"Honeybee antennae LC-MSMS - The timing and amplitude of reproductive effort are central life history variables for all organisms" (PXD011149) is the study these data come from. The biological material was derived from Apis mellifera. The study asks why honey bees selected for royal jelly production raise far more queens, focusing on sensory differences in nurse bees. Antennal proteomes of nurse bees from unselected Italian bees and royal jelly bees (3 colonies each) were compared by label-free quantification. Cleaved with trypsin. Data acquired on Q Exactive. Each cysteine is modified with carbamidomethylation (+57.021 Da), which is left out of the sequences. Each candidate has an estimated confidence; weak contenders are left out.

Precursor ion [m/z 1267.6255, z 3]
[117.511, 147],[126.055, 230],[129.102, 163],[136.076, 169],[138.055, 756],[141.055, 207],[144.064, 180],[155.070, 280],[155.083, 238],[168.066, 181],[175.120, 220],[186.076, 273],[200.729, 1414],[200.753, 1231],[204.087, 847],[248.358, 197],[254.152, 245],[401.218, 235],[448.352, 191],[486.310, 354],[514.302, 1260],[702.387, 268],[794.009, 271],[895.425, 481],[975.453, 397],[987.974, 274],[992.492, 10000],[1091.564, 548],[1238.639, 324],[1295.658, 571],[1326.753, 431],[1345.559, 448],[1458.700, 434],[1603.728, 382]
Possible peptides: {"GPVLFPPGPPPNNEDSSGVIVGASGYGFVPPNQAFYR": 0.90}
Modifications: none; Elemental formula: C176H254N44O51; Calculated monoisotopic mass: 3799.8635 Da; Mass error: -2.3 ppm; Explained intensity: 65%; Bond coverage: 10 of 36; Neutral mass: 3799.855 Da
Fragment ions:
[117.511, 147] (n/a),[126.055, 230] (n/a),[129.102, 163] (n/a),[136.076, 169] (imm Y),[138.055, 756] (n/a),[141.055, 207] (n/a),[144.064, 180] (n/a),[155.070, 280] (n/a),[155.083, 238] (b2),[168.066, 181] (n/a),[175.120, 220] (y1),[186.076, 273] (n/a),[200.729, 1414] (n/a),[200.753, 1231] (n/a),[204.087, 847] (n/a),[248.358, 197] (n/a),[254.152, 245] (b3),[401.218, 235] (GFVP internal),[448.352, 191] (n/a),[486.310, 354] (a5),[514.302, 1260] (b5),[702.387, 268] (n/a),[794.009, 271] (n/a),[895.425, 481] (y7),[975.453, 397] (y8-NH3),[987.974, 274] (n/a),[992.492, 10000] (y8),[1091.564, 548] (y9),[1238.639, 324] (y10),[1295.658, 571] (y11),[1326.753, 431] (n/a),[1345.559, 448] (n/a),[1458.700, 434] (y12),[1603.728, 382] (n/a)